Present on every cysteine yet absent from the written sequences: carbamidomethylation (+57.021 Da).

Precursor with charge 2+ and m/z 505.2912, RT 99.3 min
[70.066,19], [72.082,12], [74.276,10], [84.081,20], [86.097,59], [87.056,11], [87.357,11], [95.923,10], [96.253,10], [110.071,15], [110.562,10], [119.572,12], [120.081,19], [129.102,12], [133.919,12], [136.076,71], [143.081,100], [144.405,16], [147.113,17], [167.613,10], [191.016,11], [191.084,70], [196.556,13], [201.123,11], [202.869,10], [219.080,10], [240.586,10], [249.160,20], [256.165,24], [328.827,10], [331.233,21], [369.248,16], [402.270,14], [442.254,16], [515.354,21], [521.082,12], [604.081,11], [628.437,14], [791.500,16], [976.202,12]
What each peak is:
147.113,y1 +K
331.233,y3 +AL
402.270,y4 +A
515.354,y5 +I
628.437,y6 +L
791.500,y7 +Y
219.080,b2 +SM
129.102,y1-18
191.084,a2
256.165,internal-IAA
369.248,internal-LIAA
84.081,imm. K-17
86.097,imm. L/I
136.076,imm. Y
First choice: SMYLIAALK
Assignment confidence: firm
Modified residues: none | Theoretical neutral mass: 1008.5678 Da | Explained intensity: 48% | Bonds covered: 6 of 8 | Residues the ladder does not order: S1-M2, A7-L8

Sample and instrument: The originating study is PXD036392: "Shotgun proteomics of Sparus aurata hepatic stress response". Source organism: Sparus aurata. Conditions of this sample: material: liver; trial: overcrowding; time: 54 days. Proteolytic enzyme: trypsin. Instrument for these spectra: Q Exactive.